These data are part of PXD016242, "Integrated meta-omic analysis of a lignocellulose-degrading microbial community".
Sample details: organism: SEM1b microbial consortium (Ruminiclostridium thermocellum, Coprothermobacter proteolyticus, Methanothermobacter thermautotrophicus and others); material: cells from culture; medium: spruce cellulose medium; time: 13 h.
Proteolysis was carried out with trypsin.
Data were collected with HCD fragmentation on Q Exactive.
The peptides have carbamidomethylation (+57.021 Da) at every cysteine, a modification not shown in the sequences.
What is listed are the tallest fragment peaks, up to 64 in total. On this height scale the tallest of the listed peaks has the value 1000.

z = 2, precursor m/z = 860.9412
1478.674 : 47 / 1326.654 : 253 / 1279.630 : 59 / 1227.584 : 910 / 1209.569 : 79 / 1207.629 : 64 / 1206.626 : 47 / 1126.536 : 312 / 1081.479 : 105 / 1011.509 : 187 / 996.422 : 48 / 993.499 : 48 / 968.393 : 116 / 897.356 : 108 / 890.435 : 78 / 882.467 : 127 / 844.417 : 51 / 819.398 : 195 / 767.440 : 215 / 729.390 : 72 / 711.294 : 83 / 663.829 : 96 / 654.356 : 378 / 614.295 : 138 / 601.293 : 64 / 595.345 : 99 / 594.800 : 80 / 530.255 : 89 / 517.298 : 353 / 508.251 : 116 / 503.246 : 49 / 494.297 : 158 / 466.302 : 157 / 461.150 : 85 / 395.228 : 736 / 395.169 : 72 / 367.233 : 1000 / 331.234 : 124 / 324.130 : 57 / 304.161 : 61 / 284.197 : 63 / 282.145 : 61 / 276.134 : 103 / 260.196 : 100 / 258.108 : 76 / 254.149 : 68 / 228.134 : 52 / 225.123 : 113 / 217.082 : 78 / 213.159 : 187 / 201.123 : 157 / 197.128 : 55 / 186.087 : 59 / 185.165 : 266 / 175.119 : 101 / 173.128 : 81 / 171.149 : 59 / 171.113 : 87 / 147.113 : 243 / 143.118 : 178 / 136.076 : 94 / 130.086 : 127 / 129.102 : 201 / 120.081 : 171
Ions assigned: a4 at 367.233; y11 at 1227.584; b4 at 395.228; y6 at 654.356; y5 at 517.298; y10 at 1126.536; LV-CO internal at 185.165; y12 at 1326.654; y1 at 147.113; y7 at 767.440; y1-H2O at 129.102; y9 at 1011.509; LV internal at 213.159; LG-CO internal at 143.118; b5 at 494.297; a5 at 466.302; VT internal at 201.123; y11++ at 614.295; y1-NH3 at 130.086; y8 at 882.467; y3 at 331.234; b2 at 225.123; y2 at 260.196; b6 at 595.345; y12++ at 663.829; LG internal at 171.113; TDED internal at 461.150; VT-CO internal at 173.128; y11-H2O at 1209.569; TD internal at 217.082; GEA internal at 258.108; HGEA internal at 395.169; a3 at 254.149; LGL internal at 284.197; b3 at 282.145; HGE internal at 324.130; a2 at 197.128; y9-H2O at 993.499
Proposed sequence: [Gln->pyro-Glu]-QLGLVTDEDIHGEALK [0.99]
Modifications: cyclisation to pyroglutamate on the N-terminus
Formula: C75H121N19O27
Calculated monoisotopic mass: 1719.8679 Da
Precursor mass error: -0.0 ppm
Intensity explained: 78%
Backbone bonds with an ion: 13 of 15
Organism: Coprothermobacter proteolyticus
Neutral mass: 1719.868 Da